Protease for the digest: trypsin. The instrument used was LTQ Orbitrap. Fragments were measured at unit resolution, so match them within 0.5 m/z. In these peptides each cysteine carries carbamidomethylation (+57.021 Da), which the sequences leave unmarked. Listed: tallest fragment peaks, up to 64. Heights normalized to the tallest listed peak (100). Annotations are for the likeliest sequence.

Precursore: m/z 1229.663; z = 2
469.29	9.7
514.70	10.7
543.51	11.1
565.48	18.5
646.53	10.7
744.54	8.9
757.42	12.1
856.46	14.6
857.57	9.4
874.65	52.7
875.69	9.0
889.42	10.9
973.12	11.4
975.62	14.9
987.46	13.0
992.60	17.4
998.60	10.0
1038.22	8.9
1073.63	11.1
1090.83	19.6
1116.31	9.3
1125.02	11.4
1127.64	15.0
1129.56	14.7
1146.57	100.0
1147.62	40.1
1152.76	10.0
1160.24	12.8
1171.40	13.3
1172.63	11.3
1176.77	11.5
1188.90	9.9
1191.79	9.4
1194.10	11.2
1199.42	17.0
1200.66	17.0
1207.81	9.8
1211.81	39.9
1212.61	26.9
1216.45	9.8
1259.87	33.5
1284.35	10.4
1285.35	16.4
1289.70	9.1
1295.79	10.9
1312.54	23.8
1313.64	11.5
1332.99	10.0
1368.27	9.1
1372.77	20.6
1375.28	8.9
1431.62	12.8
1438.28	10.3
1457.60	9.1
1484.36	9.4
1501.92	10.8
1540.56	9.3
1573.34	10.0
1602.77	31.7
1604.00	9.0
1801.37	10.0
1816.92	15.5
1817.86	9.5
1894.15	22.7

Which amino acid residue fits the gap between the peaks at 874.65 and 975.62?
The separation is 100.97, consistent with threonine (T) at residue mass 101.05.

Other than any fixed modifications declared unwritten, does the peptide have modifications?
Yes, the peptide carries acetylation on the N-terminus.

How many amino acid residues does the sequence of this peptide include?
It contains 22 residues.

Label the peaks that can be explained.
1146.57,y10
874.65,y7
1147.62,y10 isotope
1259.87,y11
1602.77,y14
1312.54,b12
1894.15,b18
1372.77,y12
565.48,y4
1199.42,b11
1816.92,y16
975.62,y8
1129.56,y10-NH3
856.46,b8
757.42,b7
1313.64,b12 isotope
973.12,y17²⁺
1295.79,b12-NH3
1501.92,y13
1817.86,y16 isotope
857.57,b8 isotope
875.69,y7 isotope

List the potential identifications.
1. [Acetyl]-GETIAKDVTELIGNTPLVYLNR [very high]

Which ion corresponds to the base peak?
Ion y10 is the peak at m/z 1146.57: the last 10 residues (GNTPLVYLNR), charge 1+.

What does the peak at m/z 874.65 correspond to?
The peak at m/z 874.65 is the ion y7, which here means the last 7 residues (PLVYLNR), charge 1+.

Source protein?
Cysteine synthase (RCS1, Q9XEA6), residues 2 to 23 (other genes whose proteins hold it: 3).

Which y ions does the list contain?
y4, y7, y8, y10, y11, y12, y13, y14, y16 and y17.